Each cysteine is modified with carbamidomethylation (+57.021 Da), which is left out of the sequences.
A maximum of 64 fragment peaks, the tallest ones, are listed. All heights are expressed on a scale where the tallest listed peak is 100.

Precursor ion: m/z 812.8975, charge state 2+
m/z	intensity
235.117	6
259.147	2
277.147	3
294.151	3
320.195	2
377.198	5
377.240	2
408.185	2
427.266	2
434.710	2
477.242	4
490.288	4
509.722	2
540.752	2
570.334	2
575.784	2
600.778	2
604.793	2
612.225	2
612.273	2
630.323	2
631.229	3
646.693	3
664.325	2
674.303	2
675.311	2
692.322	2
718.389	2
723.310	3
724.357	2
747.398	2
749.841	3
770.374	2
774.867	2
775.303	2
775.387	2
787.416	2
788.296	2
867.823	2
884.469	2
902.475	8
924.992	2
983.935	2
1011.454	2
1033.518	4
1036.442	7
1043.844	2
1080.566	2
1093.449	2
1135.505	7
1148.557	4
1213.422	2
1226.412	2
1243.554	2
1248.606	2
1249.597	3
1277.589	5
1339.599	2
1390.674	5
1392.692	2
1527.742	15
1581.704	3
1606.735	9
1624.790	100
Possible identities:
- PHLEDMPSEVITEK, very high
PTMs: none | Calculated monoisotopic mass: 1623.7814 Da | Precursor error: -0.6 ppm | Intensity explained: 66% | Species: Mus musculus | Measured neutral mass: 1623.780 Da | Order not shown by the fragments: P7-S8, E13-K14
Fragment annotation:
  377.198 y3
  490.288 y4
  718.389 y6
  902.475 y8
  1033.518 y9
  1148.557 y10
  1277.589 y11
  1390.674 y12
  1527.742 y13
  235.117 b2
  477.242 b4
  723.310 b6
  1036.442 b9
  1135.505 b10
  1248.606 b11
  675.311 b12++
  787.416 y7-H2O
  884.469 y8-H2O
  509.722 b9-H2O++
  1624.790 parent

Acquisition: Source species: Mus musculus. Protein cleavage by trypsin. The data come from timsTOF Pro. Fragments with a clear isotope pattern were recalculated as singly charged ions.